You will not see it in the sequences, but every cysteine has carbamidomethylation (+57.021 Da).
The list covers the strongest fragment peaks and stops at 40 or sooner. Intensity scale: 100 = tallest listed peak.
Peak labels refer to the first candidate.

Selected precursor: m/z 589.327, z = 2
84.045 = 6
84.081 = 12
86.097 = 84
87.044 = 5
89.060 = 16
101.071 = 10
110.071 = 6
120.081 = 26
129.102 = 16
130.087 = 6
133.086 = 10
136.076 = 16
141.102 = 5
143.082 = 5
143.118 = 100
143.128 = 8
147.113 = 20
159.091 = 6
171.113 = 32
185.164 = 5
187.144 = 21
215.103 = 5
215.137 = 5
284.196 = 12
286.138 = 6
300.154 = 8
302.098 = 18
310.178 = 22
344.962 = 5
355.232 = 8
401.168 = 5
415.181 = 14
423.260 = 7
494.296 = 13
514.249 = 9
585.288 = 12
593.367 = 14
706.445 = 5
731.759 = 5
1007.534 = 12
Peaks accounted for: 143.118 is a2; 86.097 is imm. L/I; 171.113 is b2; 310.178 is y2; 147.113 is y1; 302.098 is internal DDA; 136.076 is imm. Y; 129.102 is y1-H2O; 593.367 is y5; 415.181 is internal DDAI; 494.296 is y4; 284.196 is internal AIV; 84.081 is imm. K-NH3; 585.288 is b6; 1007.534 is y9; 300.154 is internal DAI; 355.232 is internal AIVA; 423.260 is y3; 286.138 is b3; 130.087 is y1-NH3; 706.445 is y6; 215.103 is internal VD; 401.168 is b4
Ranking:
1) AVDDAIVALYK (near certain)
Chemical formula: C54H88N12O17
Bonds covered: 9 of 10
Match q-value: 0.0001
Measured neutral mass: 1176.639 Da

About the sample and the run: The protease here was trypsin. The peptide ions were fragmented by HCD; the mass spectrometer was Q Exactive.